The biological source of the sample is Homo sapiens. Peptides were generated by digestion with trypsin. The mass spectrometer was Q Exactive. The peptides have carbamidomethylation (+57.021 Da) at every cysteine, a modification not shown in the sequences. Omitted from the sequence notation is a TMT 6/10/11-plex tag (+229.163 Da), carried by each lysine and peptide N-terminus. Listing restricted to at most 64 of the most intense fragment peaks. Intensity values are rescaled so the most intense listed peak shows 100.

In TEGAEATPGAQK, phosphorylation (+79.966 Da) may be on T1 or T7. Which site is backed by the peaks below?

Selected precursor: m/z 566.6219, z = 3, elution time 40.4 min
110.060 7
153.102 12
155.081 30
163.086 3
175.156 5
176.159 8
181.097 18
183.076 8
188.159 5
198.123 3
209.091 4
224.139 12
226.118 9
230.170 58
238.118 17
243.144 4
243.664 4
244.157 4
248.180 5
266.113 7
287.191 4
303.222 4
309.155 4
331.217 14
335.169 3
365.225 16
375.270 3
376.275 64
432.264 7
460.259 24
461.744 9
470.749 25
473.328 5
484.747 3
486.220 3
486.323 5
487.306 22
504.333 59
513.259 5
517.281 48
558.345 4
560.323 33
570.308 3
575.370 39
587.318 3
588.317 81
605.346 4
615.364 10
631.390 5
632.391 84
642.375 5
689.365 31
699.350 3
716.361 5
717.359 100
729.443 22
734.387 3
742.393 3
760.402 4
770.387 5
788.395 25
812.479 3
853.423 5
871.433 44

The modification sits at T7, so the peptide is TEGAEAT(+79.97)PGAQK. Judged by b3 at 517.281, b4 at 588.317 and b5 at 717.359, the fit is to T7 and not to T1.

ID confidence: very high
Fragment annotation:
155.081 internal PG
226.118 internal PGA
230.170 intact tag
244.157 y2-NH3²⁺
303.222 a1
331.217 b1
365.225 y5²⁺
376.275 y1
432.264 a2
460.259 b2
486.323 y2-H2O
487.306 y2-NH3
504.333 y2
517.281 b3
558.345 y3-NH3
560.323 a4
570.308 b4-H2O
575.370 y3
588.317 b4
615.364 y4-NH3
632.391 y4
689.365 a5
699.350 b5-H2O
717.359 b5
729.443 y5
760.402 a6
770.387 b6-H2O
788.395 b6
812.479 y6-H3PO4
871.433 b7-H3PO4